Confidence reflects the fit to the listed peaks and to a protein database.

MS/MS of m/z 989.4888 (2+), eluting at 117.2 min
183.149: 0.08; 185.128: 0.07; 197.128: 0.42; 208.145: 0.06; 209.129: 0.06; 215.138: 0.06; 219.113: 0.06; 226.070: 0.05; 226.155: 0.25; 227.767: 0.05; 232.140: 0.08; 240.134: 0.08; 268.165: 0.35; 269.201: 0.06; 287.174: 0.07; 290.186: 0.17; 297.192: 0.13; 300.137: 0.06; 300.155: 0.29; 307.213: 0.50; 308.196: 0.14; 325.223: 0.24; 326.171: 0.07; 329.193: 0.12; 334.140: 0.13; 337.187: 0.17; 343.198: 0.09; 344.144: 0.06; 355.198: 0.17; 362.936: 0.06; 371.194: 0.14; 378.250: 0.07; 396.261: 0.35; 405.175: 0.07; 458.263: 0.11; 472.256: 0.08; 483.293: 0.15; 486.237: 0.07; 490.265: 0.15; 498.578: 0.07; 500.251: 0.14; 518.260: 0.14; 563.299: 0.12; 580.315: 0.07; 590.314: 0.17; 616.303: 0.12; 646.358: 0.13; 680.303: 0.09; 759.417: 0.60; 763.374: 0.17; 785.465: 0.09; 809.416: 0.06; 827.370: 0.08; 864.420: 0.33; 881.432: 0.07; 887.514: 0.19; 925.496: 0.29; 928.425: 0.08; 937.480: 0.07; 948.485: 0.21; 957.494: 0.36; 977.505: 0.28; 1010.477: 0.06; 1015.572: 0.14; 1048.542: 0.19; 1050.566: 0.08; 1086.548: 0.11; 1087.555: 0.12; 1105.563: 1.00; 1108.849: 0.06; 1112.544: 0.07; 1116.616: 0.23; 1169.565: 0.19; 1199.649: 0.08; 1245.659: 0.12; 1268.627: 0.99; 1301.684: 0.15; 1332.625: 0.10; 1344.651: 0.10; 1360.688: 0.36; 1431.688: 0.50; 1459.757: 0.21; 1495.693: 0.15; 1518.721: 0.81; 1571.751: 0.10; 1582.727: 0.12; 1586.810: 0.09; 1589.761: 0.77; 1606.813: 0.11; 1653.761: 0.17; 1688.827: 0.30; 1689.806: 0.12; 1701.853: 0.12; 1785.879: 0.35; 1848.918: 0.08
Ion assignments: 680.303 is y6, 827.370 is y7, 928.425 is y8, 1112.544 is y10, 1169.565 is y11, 1332.625 is y12, 1495.693 is y13, 1582.727 is y14, 1653.761 is y15, 226.155 is b2, 325.223 is b3, 396.261 is b4, 483.293 is b5, 646.358 is b6, 809.416 is b7, 937.480 is b9, 1050.566 is b10, 329.193 is y3-CH4SO, 616.303 is y6-CH4SO, 763.374 is y7-CH4SO, 864.420 is y8-CH4SO, 977.505 is y9-CH4SO, 1048.542 is y10-CH4SO, 1105.563 is y11-CH4SO, 1268.627 is y12-CH4SO, 1431.688 is y13-CH4SO, 1518.721 is y14-CH4SO, 1589.761 is y15-CH4SO, 1688.827 is y16-CH4SO, 1785.879 is y17-CH4SO, 208.145 is b2-H2O, 209.129 is b2-NH3, 307.213 is b3-H2O, 308.196 is b3-NH3, 378.250 is b4-H2O, 957.494 is precursor-CH4SO++, 268.165 is PVA internal, 343.198 is GALT internal, 355.198 is PVAS internal, 518.260 is PVASY internal
Likeliest peptide: KPVASYYGALTFGTEAM(ox)R
How sure: strong, 90%
Alternative assignments: PKVASYYGALTFGTEAM(ox)R [very weak, 5%]
Two adjacent residues could be the other way round.
Chemical formula: C89H136N22O27S
Monoisotopic mass: 1976.9666 Da
Mass error: -1.8 ppm
Explained intensity: 59%
Protein match: Glutamine synthetase (glnA, Q8KCK4)
Protein positions: 7-24
Measured neutral mass: 1976.963 Da
Stretches of unproven order: K1-P2, G13-R18

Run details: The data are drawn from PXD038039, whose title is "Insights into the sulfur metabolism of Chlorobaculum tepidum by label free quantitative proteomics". The sample analysed here came from Chlorobaculum tepidum TLS. Protease for the digest: trypsin. Fragmentation was carried out by HCD.